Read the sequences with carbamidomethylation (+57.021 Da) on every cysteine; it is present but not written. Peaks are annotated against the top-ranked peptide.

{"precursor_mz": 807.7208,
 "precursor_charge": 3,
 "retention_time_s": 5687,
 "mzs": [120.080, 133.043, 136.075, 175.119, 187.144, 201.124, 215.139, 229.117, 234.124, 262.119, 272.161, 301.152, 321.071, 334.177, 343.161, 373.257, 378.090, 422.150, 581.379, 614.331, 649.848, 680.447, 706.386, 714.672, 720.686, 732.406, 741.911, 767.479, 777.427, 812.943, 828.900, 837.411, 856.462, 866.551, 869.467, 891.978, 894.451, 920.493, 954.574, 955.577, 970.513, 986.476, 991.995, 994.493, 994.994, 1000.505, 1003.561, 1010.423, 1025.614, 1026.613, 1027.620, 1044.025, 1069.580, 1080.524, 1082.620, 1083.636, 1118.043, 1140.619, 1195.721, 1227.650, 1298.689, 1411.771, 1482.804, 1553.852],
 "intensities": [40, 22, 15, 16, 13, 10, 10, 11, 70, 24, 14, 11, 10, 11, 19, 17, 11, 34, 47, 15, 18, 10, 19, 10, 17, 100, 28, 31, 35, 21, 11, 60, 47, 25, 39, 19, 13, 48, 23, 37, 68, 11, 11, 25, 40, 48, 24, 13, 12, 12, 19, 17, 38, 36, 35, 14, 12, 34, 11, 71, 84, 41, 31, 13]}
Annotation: 120.080 = F immonium, 133.043 = C(cam) immonium, 175.119 = y1, 201.124 = VT internal, 234.124 = a2, 262.119 = b2, 272.161 = LAS internal, 301.152 = ASAA internal, 321.071 = CC internal, 373.257 = y3, 378.090 = CCG internal, 422.150 = b3, 614.331 = y11^2, 649.848 = y12^2, 706.386 = y13^2, 720.686 = y21^3, 732.406 = y6, 741.911 = y14^2, 777.427 = y15^2, 812.943 = y16^2, 856.462 = y17^2, 869.467 = y7, 891.978 = y18^2, 920.493 = y19^2, 970.513 = y8, 991.995 = y20-NH3^2, 1000.505 = y20^2, 1069.580 = y9, 1080.524 = y21^2, 1140.619 = y10, 1227.650 = y11, 1298.689 = y12, 1411.771 = y13, 1482.804 = y14, 1553.852 = y15
Suggested sequence: NFCCGASAAALASAVTHPFDVVR (0.99)
Mass error: +1.7 ppm | Share of listed intensity explained: 66% | Bonds covered: 18 of 22 | Protein: Mitochondrial carrier superfamily protein (TGME49_293350, A0A125YWM7) | Residues: 491-513 | Neutral mass: 2420.141 Da | Residues whose order the peaks leave open: N1-F2, P18-D20

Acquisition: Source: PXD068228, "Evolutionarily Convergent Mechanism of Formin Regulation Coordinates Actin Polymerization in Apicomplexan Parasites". Origin (species): Toxoplasma gondii ME49. Conditions of this sample: strain: ME49; extract: in-gel tryptic digest. Cleavage enzyme: trypsin. The instrument in this experiment was Orbitrap Eclipse.